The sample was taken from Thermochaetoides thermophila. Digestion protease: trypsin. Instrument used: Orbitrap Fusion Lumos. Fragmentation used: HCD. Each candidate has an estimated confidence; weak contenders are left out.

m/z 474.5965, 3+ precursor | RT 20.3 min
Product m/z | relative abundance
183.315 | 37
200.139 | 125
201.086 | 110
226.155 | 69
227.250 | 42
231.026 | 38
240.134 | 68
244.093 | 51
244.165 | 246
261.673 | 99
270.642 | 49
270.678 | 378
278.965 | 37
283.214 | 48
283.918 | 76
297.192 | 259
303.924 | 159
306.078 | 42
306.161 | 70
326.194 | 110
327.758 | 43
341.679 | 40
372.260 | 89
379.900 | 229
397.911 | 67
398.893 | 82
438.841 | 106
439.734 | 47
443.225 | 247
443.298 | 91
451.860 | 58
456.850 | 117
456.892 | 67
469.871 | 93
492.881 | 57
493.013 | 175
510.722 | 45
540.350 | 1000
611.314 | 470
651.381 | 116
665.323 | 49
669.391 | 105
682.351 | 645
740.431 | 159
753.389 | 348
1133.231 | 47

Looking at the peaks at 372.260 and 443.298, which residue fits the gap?
The gap equals 71.038 and corresponds to alanine (A), which has a residue mass of 71.037.

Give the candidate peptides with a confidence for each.
KNEAPAAAEPAKPK (99%)

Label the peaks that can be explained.
m/z 244.165: y2
m/z 372.260: y3
m/z 443.298: y4
m/z 540.350: y5
m/z 270.678: y5^2
m/z 669.391: y6
m/z 740.431: y7
m/z 443.225: b4
m/z 270.642: b5^2
m/z 611.314: b6
m/z 306.161: b6^2
m/z 682.351: b7
m/z 341.679: b7^2
m/z 753.389: b8
m/z 226.155: y2-H2O
m/z 651.381: y6-H2O
m/z 326.194: y6-H2O^2
m/z 665.323: b7-NH3
m/z 200.139: internal-AK
m/z 201.086: internal-EA
m/z 240.134: internal-APA
m/z 244.093: internal-NE
m/z 297.192: internal-PAK

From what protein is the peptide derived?
Uncharacterized protein (CTHT_0070530, G0SHM2, Chaetomium thermophilum), residues 173 to 186.

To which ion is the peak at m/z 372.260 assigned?
m/z 372.260 represents y3, namely the last 3 residues (KPK), charge 1+.